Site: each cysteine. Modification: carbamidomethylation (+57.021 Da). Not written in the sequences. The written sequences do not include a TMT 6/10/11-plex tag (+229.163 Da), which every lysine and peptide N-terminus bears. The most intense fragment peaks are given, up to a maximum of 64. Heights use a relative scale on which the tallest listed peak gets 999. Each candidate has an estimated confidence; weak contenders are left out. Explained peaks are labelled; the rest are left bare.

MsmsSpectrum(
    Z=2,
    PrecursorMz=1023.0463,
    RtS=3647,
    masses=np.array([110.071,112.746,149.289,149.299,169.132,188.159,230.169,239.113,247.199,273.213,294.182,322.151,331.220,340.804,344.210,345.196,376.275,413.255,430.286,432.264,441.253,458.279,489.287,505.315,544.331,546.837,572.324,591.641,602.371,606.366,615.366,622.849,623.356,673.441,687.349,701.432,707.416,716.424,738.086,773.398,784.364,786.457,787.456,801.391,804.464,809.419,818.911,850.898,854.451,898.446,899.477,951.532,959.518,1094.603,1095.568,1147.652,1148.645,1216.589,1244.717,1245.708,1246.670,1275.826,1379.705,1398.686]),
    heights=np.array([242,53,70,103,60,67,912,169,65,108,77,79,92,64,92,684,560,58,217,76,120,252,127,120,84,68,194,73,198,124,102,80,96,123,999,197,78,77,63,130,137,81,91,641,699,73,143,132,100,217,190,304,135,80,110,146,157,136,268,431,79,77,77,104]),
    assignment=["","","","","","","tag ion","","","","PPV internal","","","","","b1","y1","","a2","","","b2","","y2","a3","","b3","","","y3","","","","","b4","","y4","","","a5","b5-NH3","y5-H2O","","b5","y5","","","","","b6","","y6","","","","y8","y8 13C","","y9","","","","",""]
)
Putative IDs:
1. DINDNPPVFPTTEK (0.99)
PTMs: only the fixed ones; Elemental formula: C86[13C]8H147N19[15N]2O29; Calculated mass: 2044.0883 Da; Error: -5.0 ppm; Share of listed intensity explained: 60%; Bonds covered: 12 of 13; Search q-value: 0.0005; Taxon: Mus musculus; Measured neutral mass: 2044.078 Da; Order taken from the database: P7-V8

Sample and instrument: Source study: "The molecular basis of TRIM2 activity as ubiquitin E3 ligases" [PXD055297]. Organisms in this study: Homo sapiens and Mus musculus. The proteins were cleaved with trypsin. Tandem mass spectra were obtained by HCD.